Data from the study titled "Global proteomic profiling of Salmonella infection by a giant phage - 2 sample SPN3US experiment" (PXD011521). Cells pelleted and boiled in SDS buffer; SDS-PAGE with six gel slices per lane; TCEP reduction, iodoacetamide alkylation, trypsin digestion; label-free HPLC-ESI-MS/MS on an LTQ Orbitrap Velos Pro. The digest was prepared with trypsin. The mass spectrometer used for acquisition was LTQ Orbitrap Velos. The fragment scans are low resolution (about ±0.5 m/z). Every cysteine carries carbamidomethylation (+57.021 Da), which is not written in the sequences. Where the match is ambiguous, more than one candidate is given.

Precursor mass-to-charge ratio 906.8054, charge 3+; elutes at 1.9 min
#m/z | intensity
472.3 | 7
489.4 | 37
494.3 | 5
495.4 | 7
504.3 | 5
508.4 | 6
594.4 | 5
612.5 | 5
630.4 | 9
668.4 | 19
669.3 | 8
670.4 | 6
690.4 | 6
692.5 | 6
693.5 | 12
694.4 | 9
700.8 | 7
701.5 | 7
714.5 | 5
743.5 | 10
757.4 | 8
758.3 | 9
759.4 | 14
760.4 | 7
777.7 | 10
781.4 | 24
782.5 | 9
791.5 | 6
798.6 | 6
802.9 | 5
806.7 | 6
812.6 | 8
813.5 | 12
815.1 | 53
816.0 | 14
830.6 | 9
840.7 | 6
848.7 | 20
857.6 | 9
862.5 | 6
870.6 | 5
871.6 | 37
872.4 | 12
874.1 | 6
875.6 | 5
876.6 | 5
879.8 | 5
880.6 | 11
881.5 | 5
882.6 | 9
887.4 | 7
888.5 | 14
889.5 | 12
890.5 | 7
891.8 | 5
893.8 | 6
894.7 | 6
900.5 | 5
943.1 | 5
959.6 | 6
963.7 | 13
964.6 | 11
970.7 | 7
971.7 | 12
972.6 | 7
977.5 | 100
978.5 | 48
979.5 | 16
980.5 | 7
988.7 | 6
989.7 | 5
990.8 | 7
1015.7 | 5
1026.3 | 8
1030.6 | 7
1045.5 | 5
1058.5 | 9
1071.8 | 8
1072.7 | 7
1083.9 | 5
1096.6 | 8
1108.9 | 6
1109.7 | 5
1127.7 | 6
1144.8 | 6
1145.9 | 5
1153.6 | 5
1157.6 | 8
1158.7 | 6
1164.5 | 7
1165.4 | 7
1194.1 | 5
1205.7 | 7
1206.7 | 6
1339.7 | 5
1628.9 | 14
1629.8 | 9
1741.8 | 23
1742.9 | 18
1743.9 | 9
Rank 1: [-17.0265]-QQVYQLSEVVDKLDIPVLCYGLR (firm, 99%)
Matched intensity: 49%; Observed mass: 2717.394 Da; Stretches of unproven order: Q1-Q5, S7-V9, D11-L13, Y20-R23
Annotated peaks: 508.4 (y4+) | 668.4 (y5+) | 781.4 (y6+) | 880.6 (y7+) | 977.5 (y8+) | 489.4 (y8++) | 1205.7 (y10+) | 988.7 (y17++) | 630.4 (b5+) | 743.5 (b6+) | 1058.5 (b9+) | 1157.6 (b10+) | 757.4 (b13++) | 1628.9 (b14+) | 815.1 (b14++) | 1741.8 (b15+) | 871.6 (b15++) | 1026.3 (b18++) | 813.5 (b7-NH3+) | 669.3 (y5+ isotope) | 782.5 (y6+ isotope) | 881.5 (y7+ isotope) | 978.5 (y8+ isotope) | 1158.7 (b10+ isotope) | 1206.7 (y10+ isotope) | 1629.8 (b14+ isotope) | 1742.9 (b15+ isotope)